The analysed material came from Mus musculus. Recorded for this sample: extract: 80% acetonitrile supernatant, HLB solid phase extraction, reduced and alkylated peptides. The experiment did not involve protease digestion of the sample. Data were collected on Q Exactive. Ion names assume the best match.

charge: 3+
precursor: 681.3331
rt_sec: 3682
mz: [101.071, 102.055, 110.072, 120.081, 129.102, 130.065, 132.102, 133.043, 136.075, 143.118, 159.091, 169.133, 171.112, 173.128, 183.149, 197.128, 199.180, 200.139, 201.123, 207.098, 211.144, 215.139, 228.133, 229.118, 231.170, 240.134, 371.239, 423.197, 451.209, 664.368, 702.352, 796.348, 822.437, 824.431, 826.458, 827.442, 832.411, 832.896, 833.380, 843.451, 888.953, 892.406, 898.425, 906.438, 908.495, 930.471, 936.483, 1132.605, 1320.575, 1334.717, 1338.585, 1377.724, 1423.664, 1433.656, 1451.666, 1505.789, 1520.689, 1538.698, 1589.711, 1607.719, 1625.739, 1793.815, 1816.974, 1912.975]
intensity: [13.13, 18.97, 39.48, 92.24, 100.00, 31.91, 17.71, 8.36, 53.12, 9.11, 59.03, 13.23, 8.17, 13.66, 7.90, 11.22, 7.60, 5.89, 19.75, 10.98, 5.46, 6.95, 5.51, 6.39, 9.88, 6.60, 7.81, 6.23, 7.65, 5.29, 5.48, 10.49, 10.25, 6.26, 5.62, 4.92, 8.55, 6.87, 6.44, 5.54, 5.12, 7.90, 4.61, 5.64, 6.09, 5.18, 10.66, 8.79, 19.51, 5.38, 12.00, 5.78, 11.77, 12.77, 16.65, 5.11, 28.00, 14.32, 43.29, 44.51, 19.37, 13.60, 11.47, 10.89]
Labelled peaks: 110.072 Imm-H; 132.102 y1+; 133.043 Imm-C(cam); 159.091 Imm-W; 173.128 a2+; 201.123 b2+; 231.170 y2+; 240.134 b3-H2O+; 1320.575 b12-H2O+; 1338.585 b12+; 1433.656 b13-H2O+; 1451.666 b13+; 1520.689 b14-H2O+; 1538.698 b14+; 1607.719 b15-H2O+; 1625.739 b15+; 1793.815 b16-H2O+
Interpretation: LSGMLDVHHC(+57.02)STLSSWVL [0.90]
Modifications: carbamidomethylation on C10; Molecular formula: C89H140N24O27S2; Monoisotopic mass: 2040.9761 Da; Precursor mass error: +0.7 ppm; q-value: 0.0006; Stretches of unproven order: L1-S2, G3-T12